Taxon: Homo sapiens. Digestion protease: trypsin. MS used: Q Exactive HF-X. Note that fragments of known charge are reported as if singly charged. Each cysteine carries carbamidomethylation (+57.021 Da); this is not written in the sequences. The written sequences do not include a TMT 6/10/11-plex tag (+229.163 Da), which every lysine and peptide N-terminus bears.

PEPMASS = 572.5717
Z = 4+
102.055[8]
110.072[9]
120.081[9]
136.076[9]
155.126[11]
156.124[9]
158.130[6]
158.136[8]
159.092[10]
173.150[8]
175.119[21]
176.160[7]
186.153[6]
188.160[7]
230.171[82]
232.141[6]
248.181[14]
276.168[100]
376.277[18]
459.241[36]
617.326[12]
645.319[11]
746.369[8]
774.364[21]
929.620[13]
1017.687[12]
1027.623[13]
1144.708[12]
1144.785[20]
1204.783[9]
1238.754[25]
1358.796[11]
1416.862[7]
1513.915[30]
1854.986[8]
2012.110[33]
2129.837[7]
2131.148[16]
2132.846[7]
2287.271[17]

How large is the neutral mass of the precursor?
Applying (m/z − 1.00728) × 4 yields 2286.258 Da.

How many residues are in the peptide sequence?
It has 13 residues.

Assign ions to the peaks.
175.119 y1, 276.168 y2, 1204.783 y6, 1416.862 y8, 1513.915 y9, 459.241 b2, 645.319 b3, 774.364 b4, 2012.110 b11, 617.326 a3, 746.369 a4, 2287.271 p, 929.620 internal-DKKV, 102.055 immonium E, 159.092 immonium W, 230.171 intact tag

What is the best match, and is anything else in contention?
NDWEPPDKKVDTR (prob. 99%)